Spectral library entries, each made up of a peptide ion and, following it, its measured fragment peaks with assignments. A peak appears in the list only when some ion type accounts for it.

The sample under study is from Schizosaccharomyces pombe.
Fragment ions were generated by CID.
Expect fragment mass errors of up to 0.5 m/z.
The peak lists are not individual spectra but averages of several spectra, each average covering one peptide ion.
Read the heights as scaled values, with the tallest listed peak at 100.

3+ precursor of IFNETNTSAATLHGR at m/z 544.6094
233.1 6 a2
261.2 5 b2
375.2 3 b3
514.4 3 y10 2+
565.0 10 y11 2+
629.5 9 y12 2+
654.4 2 y6
677.7 17 y13-H2O 2+ or y13-NH3 2+
686.5 100 y13 2+
700.8 2 b13 2+
760.1 11 y14 2+
P(correct): 0.99

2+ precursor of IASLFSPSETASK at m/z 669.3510
254.2 5 b3-H2O
272.3 4 b3
367.3 11 b4-H2O
385.2 3 b4
406.2 3 y4
477.3 3 y9 2+
504.3 7 a5
514.3 13 b5-H2O
515.3 3 b5-H2O iso1
532.2 13 b5
535.2 2 y5
568.4 27 y11-H2O 2+
591.4 2 a6
601.3 9 b6-H2O
619.5 5 b6
620.5 2 b6 iso1
622.3 4 y6
719.4 48 y7
720.5 12 y7 iso1
788.5 3 y8-H2O
806.4 100 y8
807.5 27 y8 iso1
936.5 2 y9-NH3
953.5 71 y9
954.5 23 y9 iso1
1066.5 8 y10
1067.6 4 y10 iso1
1153.5 23 y11
1154.6 9 y11 iso1
1224.6 2 y12
P(correct): 0.99

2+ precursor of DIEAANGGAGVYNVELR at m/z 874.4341
288.2 11 y2
417.3 34 y3
500.3 11 b5
516.4 11 y4
630.4 34 y5
631.4 6 y5 iso1
671.4 7 b7
695.9 11 y14 2+
711.4 6 b8-NH3
760.6 17 y15 2+
781.3 10 b9-H2O
782.4 28 b9-NH3
793.4 100 y6
794.5 21 y6 iso1
799.3 14 b9
838.3 10 b10-H2O
839.3 17 b10-NH3
865.6 21 precursor-H2O 2+
892.5 11 y7
937.5 15 b11-H2O
938.4 33 b11-NH3
939.5 7 b11-NH3 iso1
949.5 83 y8
950.5 20 y8 iso1
955.4 21 b11
956.5 12 b11 iso1
1020.6 18 y9
1077.6 23 y10
1078.6 7 y10 iso1
1100.4 6 b12-H2O
1101.5 10 b12-NH3
1118.5 10 b12
1119.4 7 b12 iso1
1134.6 32 y11
1135.5 10 y11 iso1
1232.6 7 b13
1248.6 24 y12
1313.7 7 b14-H2O
1314.6 19 b14-NH3
1315.5 8 b14-NH3 iso1
1319.6 8 y13
1331.6 25 b14
1332.5 15 b14 iso1
1460.6 8 b15
1556.7 6 b16-NH3
1573.6 8 b16
1574.7 7 b16 iso1
P(correct): 0.99